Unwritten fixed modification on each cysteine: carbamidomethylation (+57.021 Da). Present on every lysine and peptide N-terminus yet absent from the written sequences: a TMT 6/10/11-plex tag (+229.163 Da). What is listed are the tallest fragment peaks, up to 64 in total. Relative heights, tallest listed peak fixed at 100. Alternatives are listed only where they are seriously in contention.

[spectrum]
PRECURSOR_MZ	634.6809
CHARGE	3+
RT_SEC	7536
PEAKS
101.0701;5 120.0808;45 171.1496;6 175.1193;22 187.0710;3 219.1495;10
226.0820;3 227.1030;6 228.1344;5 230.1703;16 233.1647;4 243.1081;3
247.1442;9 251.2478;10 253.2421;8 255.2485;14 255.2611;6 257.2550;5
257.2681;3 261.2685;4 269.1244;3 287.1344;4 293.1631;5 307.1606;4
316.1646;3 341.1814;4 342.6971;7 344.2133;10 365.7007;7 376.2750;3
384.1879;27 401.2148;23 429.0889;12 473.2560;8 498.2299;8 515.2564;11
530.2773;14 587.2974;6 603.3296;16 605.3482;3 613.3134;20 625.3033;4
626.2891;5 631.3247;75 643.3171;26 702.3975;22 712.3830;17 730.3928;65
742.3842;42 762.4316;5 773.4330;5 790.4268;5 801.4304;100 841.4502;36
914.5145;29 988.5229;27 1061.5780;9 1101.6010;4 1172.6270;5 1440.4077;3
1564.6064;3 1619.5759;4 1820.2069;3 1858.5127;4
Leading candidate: NEGTVALFVVQNPER
Confidence in the match: confident, 99%
Lower-ranked matches: -
Elemental formula: C81[13C]4H137N22[15N]O26
Theoretical neutral mass: 1901.0210 Da
Mass error: -0.0 ppm
Bonds covered: 13 of 14
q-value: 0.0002
Protein's organism: Cyprinodon variegatus
Measured neutral mass: 1901.021 Da
Order taken from the database: P13-E14
Identified fragments:
| m/z | ion |
|---|---|
| 175.1193 | y(1) +R |
| 401.2148 | y(3) +PE |
| 515.2564 | y(4) +N |
| 643.3171 | y(5) +Q |
| 742.3842 | y(6) +V |
| 841.4502 | y(7) +V |
| 988.5229 | y(8) +F |
| 1101.6010 | y(9) +L |
| 344.2133 | b(1) +N |
| 473.2560 | b(2) +E |
| 530.2773 | b(3) +G |
| 631.3247 | b(4) +T |
| 730.3928 | b(5) +V |
| 801.4304 | b(6) +A |
| 914.5145 | b(7) +L |
| 1061.5780 | b(8) +F |
| 287.1344 | y(2)-NH3 |
| 384.1879 | y(3)-NH3 |
| 498.2299 | y(4)-NH3 |
| 625.3033 | y(5)-H2O |
| 626.2891 | y(5)-NH3 |
| 613.3134 | b(4)-H2O |
| 712.3830 | b(5)-H2O |
| 603.3296 | a(4) |
| 702.3975 | a(5) |
| 773.4330 | a(6) |
| 187.0710 | EG internal |
| 219.1495 | FV-CO internal |
| 227.1030 | PE internal |
| 228.1344 | VQ internal |
| 243.1081 | QN internal |
| 247.1442 | FV internal |
| 101.0701 | imm Q |
| 120.0808 | imm F |
| 230.1703 | intact tag |

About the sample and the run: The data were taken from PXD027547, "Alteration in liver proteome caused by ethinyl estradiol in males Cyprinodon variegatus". Biological source: Cyprinodon variegatus. Liver proteins extracted in urea/thiourea/CHAPS by sonication, acetone precipitated, trypsin digested, TMT10-plex labelled, pooled, high-pH reversed-phase fractionated into 8 fractions; nanoLC (EASY-nLC) ESI-MS/MS on LTQ Orbitrap Elite. Recorded for this sample: run type: fraction series; material: liver; sex: male; TMT mix: 5 ethinyl estradiol 100 ng/L pools and 5 solvent control (DMSO) pools; time: 7 days exposure. Proteins were digested with trypsin. Analysis was carried out on LTQ Orbitrap Elite.